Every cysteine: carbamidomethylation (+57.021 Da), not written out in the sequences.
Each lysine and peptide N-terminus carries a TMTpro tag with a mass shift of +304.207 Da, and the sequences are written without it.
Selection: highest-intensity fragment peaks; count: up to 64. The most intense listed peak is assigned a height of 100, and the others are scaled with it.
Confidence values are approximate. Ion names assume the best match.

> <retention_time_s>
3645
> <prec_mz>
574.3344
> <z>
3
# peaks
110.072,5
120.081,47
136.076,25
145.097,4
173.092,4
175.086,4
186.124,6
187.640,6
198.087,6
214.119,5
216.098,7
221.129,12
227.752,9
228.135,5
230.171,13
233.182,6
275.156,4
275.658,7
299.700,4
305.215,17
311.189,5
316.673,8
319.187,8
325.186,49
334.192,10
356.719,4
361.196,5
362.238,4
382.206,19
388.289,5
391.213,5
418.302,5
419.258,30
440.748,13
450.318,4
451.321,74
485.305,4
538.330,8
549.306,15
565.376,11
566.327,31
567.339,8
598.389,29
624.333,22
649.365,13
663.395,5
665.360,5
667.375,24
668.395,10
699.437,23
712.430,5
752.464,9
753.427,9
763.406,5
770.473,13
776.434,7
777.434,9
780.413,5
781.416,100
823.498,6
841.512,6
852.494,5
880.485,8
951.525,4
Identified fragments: 781.42 = b4, 451.32 = y1, 120.08 = imm. F, 566.33 = b2, 419.26 = b1, 598.39 = y2, 667.38 = b3, 699.44 = y3, 305.22 = tag ion, 649.37 = b3-H2O, 770.47 = y4, 753.43 = a4, 752.46 = y4-H2O, 538.33 = a2, 880.49 = b5, 216.10 = TN internal, 198.09 = TN-H2O internal, 186.12 = NV-CO internal, 841.51 = y5, 823.50 = y5-H2O, 214.12 = NV internal, 763.41 = b4-H2O, 852.49 = a5, 299.70 = y2^2, 951.53 = b6, 173.09 = AT internal, 145.10 = AT-CO internal
Leading candidate: NFTNVAATFK
How sure: high
Formula: C67[13C]14H127N15[15N]4O21
Calculated monoisotopic mass: 1719.9805 Da
Error: +0.5 ppm
Cleavages seen: 9 of 9
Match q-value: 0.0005
From protein: ATP-citrate synthase (ACLY, P53396)
Peptide ends: one end was not made by the enzyme
Order not shown by the fragments: none

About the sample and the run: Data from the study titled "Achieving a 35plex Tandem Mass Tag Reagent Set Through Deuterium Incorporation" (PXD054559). This one is from Homo sapiens. Recorded for this sample: material: cells. The proteins were cleaved with trypsin. Peptides were fragmented with HCD.